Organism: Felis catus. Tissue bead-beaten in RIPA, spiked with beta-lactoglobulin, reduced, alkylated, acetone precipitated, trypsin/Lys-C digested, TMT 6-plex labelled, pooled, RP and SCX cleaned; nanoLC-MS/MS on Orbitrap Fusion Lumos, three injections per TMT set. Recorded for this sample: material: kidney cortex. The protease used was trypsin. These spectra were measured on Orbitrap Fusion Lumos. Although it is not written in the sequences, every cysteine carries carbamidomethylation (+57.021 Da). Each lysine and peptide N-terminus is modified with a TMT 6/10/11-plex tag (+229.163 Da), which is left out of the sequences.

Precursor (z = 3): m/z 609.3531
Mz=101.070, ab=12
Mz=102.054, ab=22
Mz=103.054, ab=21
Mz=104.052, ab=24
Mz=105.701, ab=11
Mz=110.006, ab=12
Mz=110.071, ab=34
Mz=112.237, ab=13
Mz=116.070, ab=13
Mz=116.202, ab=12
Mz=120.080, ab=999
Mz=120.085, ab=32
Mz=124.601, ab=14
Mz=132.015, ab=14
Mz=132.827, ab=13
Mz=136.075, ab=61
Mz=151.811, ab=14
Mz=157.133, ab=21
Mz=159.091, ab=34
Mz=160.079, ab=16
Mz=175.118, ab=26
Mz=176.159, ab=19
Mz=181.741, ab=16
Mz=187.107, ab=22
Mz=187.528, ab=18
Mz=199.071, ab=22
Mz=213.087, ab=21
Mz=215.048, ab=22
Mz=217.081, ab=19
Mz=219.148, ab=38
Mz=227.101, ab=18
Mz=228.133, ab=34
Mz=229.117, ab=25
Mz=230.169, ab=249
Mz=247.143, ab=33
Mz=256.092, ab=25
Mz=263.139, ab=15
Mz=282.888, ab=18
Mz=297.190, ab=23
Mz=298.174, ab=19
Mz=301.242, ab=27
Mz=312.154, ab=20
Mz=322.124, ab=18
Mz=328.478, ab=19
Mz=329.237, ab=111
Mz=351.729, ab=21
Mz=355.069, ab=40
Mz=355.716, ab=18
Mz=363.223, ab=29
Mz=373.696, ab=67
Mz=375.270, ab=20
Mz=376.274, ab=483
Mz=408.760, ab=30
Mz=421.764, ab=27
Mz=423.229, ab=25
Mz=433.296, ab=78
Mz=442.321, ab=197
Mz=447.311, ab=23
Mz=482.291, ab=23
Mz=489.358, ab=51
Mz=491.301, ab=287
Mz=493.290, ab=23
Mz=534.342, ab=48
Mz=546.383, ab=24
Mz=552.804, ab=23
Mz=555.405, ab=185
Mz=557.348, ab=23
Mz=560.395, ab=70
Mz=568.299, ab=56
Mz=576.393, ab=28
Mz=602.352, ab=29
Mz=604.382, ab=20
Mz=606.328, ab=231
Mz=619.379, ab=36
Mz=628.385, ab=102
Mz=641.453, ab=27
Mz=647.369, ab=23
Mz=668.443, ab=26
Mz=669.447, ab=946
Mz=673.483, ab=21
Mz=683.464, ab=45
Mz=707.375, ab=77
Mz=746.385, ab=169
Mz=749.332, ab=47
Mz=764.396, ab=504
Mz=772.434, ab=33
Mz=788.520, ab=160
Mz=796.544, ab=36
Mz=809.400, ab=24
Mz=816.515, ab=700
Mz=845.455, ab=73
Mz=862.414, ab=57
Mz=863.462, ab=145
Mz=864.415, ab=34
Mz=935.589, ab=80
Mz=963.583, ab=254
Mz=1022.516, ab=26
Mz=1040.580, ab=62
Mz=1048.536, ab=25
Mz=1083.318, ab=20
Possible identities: {"VILNFFVGTDDK": "99%"}
Molecular formula: C80[13C]8H138N16[15N]2O23
Mass error: -0.9 ppm
Explained intensity: 75%
Bonds covered: 11 of 11
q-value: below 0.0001
Species: Felis catus
Labelled peaks:
* 120.080 = immonium F
* 199.071 = TD-18 internal
* 217.081 = TD internal
* 219.148 = FV-28 internal
* 228.133 = LN internal
* 230.169 = cleaved tag
* 247.143 = FV internal
* 301.242 = a1
* 329.237 = b1
* 373.696 = y5-18^2
* 376.274 = y1
* 423.229 = y6-18^2
* 442.321 = b2
* 491.301 = y2
* 555.405 = b3
* 606.328 = y3
* 641.453 = a4
* 669.447 = b4
* 707.375 = y4
* 746.385 = y5-18
* 764.396 = y5
* 788.520 = a5
* 816.515 = b5
* 845.455 = y6-18
* 863.462 = y6
* 935.589 = a6
* 963.583 = b6
Likely co-fragmented peptide: LDVAPISDIIAIK, 3+, precursor 609.38. Ions: y2 489.358, b3 557.348, y3 560.395, b4 628.385, y4 673.483, b8 1040.580